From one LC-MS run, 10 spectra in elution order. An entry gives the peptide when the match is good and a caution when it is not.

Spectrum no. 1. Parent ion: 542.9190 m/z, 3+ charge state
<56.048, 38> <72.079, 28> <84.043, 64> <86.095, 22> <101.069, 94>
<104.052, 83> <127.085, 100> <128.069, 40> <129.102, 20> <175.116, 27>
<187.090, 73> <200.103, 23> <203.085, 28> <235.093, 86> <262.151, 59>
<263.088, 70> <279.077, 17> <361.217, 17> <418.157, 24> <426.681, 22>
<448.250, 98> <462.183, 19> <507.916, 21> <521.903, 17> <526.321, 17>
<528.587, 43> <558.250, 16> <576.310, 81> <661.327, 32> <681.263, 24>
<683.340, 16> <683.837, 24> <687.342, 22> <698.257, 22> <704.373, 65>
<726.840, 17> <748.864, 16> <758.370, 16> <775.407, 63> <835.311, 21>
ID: MMVDGM(+15.99)K(+43.01)AQQSVSR, 70%; M(+15.99)MVDGMK(+43.01)AQQSVSR, 10%; MM(+15.99)VDGMK(+43.01)AQQSVSR, 5%
Localization is not certain.
Taxon: Haloferax mediterranei
Fragment matches (best match):
V immonium	72.079
Q immonium	101.069
M immonium	104.052
y1	175.116
AQ internal	200.103
a2	235.093
y2	262.151
b2	263.088
y3	361.217
b7-NH3++	418.157
b7++	426.681
y4	448.250
y5	576.310
y6-NH3	687.342
y6	704.373
y7-NH3	758.370
y7	775.407
b7-NH3	835.311

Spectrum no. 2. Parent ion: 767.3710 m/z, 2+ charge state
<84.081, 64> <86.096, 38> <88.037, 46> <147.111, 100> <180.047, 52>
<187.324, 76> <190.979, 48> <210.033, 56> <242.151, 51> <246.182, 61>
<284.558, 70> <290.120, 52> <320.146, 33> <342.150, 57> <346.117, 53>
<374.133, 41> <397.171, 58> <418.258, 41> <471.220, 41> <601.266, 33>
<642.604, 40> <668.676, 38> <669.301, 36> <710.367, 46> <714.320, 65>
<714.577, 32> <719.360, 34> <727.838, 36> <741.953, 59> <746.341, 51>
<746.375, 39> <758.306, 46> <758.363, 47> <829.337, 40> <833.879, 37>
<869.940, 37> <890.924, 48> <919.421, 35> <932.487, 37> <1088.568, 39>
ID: unidentified

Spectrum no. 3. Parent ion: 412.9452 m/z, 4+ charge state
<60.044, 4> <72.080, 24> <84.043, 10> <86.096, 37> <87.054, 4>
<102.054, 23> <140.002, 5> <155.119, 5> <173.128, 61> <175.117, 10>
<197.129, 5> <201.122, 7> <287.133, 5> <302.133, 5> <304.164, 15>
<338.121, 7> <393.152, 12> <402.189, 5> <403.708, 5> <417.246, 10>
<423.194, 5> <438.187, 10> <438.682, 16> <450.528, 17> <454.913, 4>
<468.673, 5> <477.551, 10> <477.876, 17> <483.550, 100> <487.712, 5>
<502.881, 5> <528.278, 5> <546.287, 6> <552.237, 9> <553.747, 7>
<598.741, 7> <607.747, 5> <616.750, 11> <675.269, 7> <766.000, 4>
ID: SIVGEHVDVEELER plus a calcium ion in place of two protons (+37.947 Da), site not determined, 90%
Taxon: Haloferax mediterranei
Fragment matches:
a1	60.044
V immonium	72.080
E-H2O immonium	84.043
L/I immonium	86.096
E immonium	102.054
a2	173.128
y1	175.117
b2	201.122
y2-NH3	287.133
y2	304.164
y3	417.246
b8++	438.187
y11+++	450.528
y12+++	483.550
b9++	487.712
y4-H2O	528.278
y4	546.287
b10++	552.237
b11-H2O++	607.747
b11++	616.750

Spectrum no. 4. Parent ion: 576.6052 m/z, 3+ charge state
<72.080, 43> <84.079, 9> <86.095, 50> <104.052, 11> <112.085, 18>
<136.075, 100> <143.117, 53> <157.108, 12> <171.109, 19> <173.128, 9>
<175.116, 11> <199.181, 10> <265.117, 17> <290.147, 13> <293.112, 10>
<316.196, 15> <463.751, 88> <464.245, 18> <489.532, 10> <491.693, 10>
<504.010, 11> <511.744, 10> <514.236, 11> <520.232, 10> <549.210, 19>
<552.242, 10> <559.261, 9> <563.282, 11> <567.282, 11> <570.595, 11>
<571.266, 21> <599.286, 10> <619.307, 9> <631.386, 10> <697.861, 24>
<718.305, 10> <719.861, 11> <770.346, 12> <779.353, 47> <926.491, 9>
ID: AVLGDMELDDTLNKR, carrying a calcium ion in place of two protons (+37.947 Da) at an undetermined site, 40%
Fragment matches:
V immonium	72.080
K-NH3 immonium	84.079
L/I immonium	86.095
M immonium	104.052
R-NH3 immonium	112.085
a2	143.117
y1-H2O	157.108
y1	175.116
y5++	316.196
p-H2O+++	570.595
y9++	571.266
y5	631.386
y13-H2O++	770.346
y13++	779.353

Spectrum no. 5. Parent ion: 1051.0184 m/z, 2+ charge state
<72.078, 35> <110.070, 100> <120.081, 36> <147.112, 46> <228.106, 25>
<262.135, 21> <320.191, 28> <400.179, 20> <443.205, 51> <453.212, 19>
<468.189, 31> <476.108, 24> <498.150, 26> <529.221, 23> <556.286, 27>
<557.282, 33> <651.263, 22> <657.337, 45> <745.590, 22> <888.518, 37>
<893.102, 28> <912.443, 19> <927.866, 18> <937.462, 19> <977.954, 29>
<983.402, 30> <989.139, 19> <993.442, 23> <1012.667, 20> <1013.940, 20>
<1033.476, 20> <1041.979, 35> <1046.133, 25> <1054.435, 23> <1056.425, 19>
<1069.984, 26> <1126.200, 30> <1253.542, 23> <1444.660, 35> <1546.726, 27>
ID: unassigned

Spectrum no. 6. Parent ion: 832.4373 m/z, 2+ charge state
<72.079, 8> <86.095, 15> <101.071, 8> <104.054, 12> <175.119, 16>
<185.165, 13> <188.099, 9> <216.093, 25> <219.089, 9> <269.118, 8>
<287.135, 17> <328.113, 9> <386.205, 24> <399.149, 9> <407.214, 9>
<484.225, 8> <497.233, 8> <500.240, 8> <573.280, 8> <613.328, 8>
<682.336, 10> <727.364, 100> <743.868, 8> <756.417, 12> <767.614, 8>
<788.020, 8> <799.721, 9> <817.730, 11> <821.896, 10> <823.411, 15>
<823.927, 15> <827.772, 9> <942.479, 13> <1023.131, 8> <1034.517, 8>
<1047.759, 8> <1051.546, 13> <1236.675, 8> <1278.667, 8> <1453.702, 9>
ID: NTAVNLSYILDK(+43.01)NR, 35%
Fragment matches:
V immonium	72.079
L/I immonium	86.095
y1	175.119
b3	287.135
b4	386.205
b5	500.240
b6	613.328
p-NH3++	823.927
y8-NH3	1034.517
y8	1051.546
y10	1278.667

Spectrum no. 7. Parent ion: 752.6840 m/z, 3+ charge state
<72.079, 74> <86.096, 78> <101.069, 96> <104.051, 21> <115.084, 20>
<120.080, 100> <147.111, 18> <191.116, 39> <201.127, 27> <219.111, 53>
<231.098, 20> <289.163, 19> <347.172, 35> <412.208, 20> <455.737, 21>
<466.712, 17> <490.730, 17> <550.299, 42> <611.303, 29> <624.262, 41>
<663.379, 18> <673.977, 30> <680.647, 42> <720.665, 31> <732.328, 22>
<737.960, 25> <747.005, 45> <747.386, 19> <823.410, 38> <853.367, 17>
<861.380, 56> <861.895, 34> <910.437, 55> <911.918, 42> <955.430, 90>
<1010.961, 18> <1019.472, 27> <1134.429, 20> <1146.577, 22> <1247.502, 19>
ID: FAQSTSPDYDLVSC(+57.02)IGFAQK + a sodium ion in place of a proton (+21.982 Da) (site open), 90%
Taxon: Haloferax mediterranei
Fragment matches:
V immonium	72.079
L/I immonium	86.096
Q immonium	101.069
F immonium	120.080
y1	147.111
a2	191.116
b2	219.111
b3	347.172
y7++	412.208
y5	550.299
y6	663.379
p-NH3+++	747.005
y7	823.410
y15++	861.380
y8	910.437
y16++	911.918
y17++	955.430
y18-NH3++	1010.961
y18++	1019.472
b10	1134.429
b11	1247.502

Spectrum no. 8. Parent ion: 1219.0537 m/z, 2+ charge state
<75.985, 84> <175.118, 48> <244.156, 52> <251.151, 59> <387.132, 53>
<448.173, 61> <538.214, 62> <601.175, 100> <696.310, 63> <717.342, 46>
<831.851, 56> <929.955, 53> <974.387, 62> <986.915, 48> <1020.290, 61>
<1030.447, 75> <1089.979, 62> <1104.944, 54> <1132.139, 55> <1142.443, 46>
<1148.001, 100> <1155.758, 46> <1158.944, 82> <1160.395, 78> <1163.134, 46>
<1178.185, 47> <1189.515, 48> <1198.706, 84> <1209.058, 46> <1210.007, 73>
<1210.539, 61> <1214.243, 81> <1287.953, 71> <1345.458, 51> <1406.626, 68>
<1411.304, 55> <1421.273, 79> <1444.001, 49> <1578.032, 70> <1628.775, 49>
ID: no reliable match

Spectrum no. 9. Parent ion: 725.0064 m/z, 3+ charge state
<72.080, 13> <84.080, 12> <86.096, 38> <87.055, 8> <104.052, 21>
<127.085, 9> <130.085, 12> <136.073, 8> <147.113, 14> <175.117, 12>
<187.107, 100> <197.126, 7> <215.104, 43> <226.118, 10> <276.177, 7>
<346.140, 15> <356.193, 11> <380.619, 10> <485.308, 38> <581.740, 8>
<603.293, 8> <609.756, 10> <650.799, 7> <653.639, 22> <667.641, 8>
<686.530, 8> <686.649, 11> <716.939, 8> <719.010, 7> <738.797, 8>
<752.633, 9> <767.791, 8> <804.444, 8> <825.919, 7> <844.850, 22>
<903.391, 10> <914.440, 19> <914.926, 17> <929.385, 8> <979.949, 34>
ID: DVMFNDFVIVGPSNDPAGIK, carrying a calcium ion in place of two protons (+37.947 Da) at an undetermined site, 40%
Fragment matches:
V immonium	72.080
K-NH3 immonium	84.080
L/I immonium	86.096
N immonium	87.055
M immonium	104.052
y1-NH3	130.085
y1	147.113
a2	187.107
b2	215.104
PAG internal	226.118
b3	346.140
y5	485.308
y18+++	653.639
p-H2O+++	719.010
y17++	914.440
y18++	979.949

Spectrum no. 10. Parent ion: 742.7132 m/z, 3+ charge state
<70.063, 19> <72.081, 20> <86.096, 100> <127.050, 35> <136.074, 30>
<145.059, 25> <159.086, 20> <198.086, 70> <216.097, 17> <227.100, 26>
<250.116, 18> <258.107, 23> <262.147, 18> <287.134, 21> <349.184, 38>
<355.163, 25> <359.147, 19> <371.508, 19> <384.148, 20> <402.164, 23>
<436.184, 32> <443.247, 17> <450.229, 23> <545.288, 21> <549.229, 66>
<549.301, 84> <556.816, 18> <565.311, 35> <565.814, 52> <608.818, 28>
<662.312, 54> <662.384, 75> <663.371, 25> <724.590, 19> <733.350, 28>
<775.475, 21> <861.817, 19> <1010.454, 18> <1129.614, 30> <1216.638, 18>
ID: (+43.01)-TAADFLANYSPEQILVTSSR, 90%
Cleavages seen: 15 of 19; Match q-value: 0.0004; Taxon: Haloferax mediterranei; Order taken from the database: N8-Y9, P11-Q13, S19-R20
Fragment matches:
P immonium	70.063
V immonium	72.081
L/I immonium	86.096
Y immonium	136.074
b1	145.059
b2-H2O	198.086
b2	216.097
PE internal	227.100
EQ internal	258.107
y2	262.147
b3	287.134
y3	349.184
b4-H2O	384.148
b4	402.164
ANYS internal	436.184
y4	450.229
b5	549.229
y5	549.301
y10++	565.311
b6	662.312
y6	662.384
b7	733.350
y7	775.475
b9	1010.454
y10	1129.614
y11	1216.638

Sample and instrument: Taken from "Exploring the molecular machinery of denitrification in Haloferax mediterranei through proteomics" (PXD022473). Organism(s): Haloferax mediterranei ATCC 33500. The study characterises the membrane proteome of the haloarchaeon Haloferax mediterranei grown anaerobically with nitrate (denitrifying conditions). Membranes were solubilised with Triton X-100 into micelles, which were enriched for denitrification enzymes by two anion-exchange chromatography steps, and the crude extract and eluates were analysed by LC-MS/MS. Conditions of this sample: strain: R-4 (ATCC 33500); material: membrane fraction (detergent micelles); genotype: wild type; treatment: anaerobic with 50 mM nitrate (denitrifying); time: 6 days anaerobic incubation; medium: 20% salt water with 0.5% yeast extract; extract: Triton X-100 solubilised membrane proteins; method: reversed-phase peptide LC, positive ESI QTOF, Auto MS/MS. Proteolysis: trypsin. Dissociation method: CID.